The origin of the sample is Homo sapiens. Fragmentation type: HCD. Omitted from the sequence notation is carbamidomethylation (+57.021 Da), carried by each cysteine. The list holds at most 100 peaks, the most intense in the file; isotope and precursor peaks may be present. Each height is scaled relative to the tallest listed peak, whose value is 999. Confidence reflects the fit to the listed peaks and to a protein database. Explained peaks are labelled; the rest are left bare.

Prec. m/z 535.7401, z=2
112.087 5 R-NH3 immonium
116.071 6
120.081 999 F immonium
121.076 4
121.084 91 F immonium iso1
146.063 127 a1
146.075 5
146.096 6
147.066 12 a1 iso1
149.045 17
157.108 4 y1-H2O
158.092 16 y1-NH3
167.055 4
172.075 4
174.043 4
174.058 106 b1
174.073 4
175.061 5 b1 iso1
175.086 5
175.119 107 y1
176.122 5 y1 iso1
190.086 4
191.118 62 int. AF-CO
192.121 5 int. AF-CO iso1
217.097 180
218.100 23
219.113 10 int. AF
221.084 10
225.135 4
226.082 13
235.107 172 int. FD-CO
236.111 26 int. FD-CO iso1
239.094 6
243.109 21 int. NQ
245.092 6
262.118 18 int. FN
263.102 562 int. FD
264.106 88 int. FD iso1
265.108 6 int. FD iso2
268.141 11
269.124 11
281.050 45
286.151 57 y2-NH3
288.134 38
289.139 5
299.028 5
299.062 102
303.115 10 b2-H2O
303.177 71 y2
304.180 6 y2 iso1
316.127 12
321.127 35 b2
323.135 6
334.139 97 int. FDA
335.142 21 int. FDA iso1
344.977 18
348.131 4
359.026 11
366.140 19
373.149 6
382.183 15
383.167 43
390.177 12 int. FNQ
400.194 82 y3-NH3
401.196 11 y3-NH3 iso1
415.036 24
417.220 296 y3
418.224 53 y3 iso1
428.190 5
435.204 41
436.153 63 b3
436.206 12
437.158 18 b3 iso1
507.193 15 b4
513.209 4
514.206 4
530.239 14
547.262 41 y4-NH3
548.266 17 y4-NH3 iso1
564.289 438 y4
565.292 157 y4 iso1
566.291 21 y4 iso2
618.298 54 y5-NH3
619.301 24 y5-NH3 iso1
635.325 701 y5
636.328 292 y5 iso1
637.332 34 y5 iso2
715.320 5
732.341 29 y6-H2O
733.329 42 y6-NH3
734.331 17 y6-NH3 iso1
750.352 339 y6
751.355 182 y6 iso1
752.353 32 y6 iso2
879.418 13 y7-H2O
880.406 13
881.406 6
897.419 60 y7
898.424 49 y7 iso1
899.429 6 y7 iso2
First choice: [Acetyl]-MFDAFNQR
P(correct): 99%
Mods: acetylation on the N-terminus | Calculated mass: 1069.4651 Da | Protein's organism: Homo sapiens | Stretches of unproven order: none